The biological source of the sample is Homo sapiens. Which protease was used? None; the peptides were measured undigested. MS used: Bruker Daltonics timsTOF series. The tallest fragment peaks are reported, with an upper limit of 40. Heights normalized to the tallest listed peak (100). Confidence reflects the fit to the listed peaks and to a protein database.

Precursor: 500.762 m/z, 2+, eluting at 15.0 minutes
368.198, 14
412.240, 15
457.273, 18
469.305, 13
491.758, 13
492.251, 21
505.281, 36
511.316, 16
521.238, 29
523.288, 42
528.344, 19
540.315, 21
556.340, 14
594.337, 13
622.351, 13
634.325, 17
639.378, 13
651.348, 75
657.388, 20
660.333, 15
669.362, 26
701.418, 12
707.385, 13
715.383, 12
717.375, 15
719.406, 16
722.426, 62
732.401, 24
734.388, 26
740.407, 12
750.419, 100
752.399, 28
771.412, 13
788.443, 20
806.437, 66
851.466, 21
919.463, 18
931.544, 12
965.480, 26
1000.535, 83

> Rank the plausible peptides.
GHSKLQVTM
Posterior probability: 0.99

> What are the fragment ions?
457.273 = internal SKLQ, 469.305 = internal KLQV, 491.758 = p-18^2, 492.251 = p-17^2, 505.281 = b5-18, 634.325 = b6-17, 651.348 = b6, 719.406 = y6, 722.426 = a7, 750.419 = b7, 806.437 = y7, 851.466 = b8